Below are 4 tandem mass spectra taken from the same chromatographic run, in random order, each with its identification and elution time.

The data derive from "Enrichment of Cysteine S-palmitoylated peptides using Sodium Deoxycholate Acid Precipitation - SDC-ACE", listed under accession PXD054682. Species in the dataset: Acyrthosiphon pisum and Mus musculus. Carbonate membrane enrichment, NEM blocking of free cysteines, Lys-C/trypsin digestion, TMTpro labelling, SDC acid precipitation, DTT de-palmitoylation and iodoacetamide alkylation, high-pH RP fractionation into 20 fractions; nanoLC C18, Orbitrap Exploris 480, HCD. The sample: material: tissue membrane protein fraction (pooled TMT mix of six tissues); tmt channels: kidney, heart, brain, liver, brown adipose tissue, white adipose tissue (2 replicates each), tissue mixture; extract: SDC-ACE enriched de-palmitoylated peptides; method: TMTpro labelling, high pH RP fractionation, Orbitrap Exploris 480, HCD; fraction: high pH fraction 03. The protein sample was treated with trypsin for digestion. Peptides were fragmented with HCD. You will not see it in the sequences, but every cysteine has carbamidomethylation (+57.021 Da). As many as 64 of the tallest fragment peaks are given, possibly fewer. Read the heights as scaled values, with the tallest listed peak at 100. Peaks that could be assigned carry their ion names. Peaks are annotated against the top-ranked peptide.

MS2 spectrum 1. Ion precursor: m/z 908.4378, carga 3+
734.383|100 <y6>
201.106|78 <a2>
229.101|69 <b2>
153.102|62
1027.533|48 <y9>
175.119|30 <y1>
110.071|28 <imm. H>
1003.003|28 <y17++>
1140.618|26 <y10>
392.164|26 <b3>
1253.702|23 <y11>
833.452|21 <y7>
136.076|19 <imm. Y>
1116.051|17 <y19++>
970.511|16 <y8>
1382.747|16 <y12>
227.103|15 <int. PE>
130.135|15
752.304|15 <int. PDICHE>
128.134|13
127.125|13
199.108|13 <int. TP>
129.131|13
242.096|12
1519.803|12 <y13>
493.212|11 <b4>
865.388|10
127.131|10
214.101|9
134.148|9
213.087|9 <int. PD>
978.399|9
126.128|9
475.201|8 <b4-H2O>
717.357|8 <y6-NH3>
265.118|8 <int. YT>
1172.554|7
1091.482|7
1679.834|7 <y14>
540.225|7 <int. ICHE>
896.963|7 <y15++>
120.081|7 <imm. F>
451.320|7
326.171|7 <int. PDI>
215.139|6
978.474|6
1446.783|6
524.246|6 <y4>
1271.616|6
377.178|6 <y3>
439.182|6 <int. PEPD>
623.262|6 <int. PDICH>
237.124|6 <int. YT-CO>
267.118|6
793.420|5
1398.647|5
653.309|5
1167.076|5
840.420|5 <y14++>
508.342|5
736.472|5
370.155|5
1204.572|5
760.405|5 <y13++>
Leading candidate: PMYTPEPDICHELLGHVPLFSDR (confidence 99%)
tR = 86.3 min

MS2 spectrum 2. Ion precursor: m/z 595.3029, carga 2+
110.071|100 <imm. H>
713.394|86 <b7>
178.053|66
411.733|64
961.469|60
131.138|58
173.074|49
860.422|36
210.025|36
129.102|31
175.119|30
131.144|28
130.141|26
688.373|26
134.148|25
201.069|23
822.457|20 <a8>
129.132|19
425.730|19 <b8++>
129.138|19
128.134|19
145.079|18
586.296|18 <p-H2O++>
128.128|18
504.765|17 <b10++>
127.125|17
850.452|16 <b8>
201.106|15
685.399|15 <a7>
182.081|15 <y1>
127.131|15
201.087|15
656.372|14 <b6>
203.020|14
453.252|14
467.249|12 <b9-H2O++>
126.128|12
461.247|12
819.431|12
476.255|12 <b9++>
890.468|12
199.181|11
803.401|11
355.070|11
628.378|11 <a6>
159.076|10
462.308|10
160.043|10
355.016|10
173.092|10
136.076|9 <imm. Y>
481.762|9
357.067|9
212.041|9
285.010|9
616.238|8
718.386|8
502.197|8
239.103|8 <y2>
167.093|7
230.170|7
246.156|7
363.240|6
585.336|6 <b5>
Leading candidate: VSRELAGHTGY (confidence 99%)
tR = 30.2 min

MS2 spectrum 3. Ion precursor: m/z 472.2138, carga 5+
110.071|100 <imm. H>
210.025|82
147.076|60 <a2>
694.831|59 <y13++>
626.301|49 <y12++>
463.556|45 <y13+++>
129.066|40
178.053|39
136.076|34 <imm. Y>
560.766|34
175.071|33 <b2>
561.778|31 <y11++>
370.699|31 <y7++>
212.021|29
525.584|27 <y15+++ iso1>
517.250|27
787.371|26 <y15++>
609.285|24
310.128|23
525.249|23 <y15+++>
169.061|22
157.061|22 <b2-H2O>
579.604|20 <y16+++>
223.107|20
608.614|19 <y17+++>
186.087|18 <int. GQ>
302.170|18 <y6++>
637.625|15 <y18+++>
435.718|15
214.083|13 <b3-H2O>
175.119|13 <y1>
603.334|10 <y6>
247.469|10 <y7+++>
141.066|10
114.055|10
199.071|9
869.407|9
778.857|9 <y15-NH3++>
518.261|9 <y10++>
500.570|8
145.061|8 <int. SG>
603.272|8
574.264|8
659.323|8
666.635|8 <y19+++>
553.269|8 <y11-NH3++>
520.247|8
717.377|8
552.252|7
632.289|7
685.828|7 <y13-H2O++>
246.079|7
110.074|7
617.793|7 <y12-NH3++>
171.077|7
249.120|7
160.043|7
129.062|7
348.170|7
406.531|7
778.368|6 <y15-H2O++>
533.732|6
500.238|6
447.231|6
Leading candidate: SSGQSSSYGQHESASHHASGRGR (confidence 99%)
tR = 11.1 min

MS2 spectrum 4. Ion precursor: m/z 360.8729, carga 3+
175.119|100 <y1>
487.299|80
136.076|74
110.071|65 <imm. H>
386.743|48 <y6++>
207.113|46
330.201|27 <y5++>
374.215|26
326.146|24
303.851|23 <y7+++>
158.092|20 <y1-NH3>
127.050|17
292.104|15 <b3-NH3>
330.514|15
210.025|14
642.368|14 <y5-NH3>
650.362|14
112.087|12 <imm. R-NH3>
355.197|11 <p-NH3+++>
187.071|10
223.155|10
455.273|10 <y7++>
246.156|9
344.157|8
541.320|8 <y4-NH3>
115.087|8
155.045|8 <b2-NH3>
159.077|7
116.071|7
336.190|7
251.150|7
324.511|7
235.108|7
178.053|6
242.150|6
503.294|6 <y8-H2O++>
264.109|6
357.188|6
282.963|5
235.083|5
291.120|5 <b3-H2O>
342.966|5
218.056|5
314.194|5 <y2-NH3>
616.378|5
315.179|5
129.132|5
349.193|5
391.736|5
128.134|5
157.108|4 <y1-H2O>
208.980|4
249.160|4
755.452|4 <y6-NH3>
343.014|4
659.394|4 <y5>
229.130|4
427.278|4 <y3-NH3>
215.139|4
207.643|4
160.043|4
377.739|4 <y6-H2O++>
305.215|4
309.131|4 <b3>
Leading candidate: GNHLTNLRR (confidence 99%)
tR = 26.8 min